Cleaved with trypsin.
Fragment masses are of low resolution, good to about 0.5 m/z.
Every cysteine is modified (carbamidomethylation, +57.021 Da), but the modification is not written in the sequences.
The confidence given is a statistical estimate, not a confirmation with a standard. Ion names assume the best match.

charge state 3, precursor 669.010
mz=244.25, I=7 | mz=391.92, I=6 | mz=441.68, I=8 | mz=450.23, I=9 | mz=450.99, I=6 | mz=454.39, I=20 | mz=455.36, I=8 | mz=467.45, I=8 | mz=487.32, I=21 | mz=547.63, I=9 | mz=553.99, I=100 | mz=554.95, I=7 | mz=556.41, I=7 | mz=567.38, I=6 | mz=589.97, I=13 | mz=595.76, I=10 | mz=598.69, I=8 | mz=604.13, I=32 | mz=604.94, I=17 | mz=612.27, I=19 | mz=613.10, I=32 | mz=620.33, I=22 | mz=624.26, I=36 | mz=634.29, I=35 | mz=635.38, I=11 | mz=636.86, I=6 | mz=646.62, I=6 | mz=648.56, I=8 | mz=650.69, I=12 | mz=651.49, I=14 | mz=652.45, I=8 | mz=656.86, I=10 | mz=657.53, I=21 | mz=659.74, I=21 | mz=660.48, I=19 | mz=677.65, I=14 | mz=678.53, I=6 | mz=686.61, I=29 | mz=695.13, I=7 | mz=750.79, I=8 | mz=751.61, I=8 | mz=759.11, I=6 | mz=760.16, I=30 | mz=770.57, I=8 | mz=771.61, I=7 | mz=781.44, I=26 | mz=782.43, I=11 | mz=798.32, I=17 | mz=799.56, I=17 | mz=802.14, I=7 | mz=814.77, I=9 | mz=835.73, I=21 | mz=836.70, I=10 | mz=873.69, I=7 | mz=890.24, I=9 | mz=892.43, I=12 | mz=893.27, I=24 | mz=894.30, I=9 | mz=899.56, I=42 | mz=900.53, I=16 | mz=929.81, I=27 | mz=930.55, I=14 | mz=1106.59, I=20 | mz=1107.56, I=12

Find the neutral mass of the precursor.
2004.008 Da, found by subtracting 1.00728 from the m/z and multiplying the difference by 3.

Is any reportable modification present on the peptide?
None to report.

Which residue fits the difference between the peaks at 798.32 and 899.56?
That is a gap of 101.24, so it matches threonine (T) (residue mass 101.05).

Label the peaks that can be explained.
487.32: y4
244.25: y4 2+
634.29: y5
781.44: y6
1106.59: y9
553.99: y9 2+
612.27: b5
798.32: b6
899.56: b7
450.23: b7 2+
556.41: b9 2+
613.10: b10 2+
686.61: b11 2+
760.16: b12 2+
802.14: y13-H2O 2+
799.56: b13-H2O 2+
604.13: y10 2+ or b10-H2O 2+
635.38: y5 iso1
782.43: y6 iso1
900.53: b7 iso1
1107.56: y9 iso1

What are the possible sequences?
RLDNIWTPDLFFPNEK, 0.99

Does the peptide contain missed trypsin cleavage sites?
It contains 1, located after R1.

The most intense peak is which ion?
What appears at m/z 553.99 is y9 2+, namely the last 9 residues (PDLFFPNEK), charge 2+.